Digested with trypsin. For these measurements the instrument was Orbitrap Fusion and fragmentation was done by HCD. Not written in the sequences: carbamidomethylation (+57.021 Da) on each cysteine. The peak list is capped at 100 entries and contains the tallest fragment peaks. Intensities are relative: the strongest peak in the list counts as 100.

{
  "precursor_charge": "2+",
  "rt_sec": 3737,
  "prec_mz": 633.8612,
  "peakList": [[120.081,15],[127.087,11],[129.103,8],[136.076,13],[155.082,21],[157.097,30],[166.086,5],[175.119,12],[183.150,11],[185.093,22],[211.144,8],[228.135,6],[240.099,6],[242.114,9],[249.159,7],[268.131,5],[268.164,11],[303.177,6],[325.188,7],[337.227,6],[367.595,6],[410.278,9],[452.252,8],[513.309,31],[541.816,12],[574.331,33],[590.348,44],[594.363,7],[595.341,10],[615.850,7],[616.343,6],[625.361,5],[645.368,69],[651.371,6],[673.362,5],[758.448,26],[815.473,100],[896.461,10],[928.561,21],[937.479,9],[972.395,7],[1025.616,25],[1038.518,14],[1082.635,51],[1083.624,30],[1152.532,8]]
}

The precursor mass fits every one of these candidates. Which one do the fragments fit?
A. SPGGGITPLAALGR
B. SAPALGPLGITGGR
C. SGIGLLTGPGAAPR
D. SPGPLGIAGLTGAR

Best fit: D
Series b and y, matched ions: 8 for A, 2 for B, 2 for C and 15 for D.

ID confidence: very strong, 99%
Annotated peaks:
175.12 y1 +R
303.18 y3 +GA
574.33 y6 +GLT
645.37 y7 +A
758.45 y8 +I
815.47 y9 +G
928.56 y10 +L
1025.62 y11 +P
513.31 y11++
1082.64 y12 +G
541.82 y12++
590.35 y13++ +P
185.09 b2 +SP
242.11 b3 +G
452.25 b5 +PL
157.10 a2
127.09 internal PG-CO
155.08 internal PG
183.15 internal PL-CO
211.14 internal PL
268.16 internal GPL
325.19 internal GPLG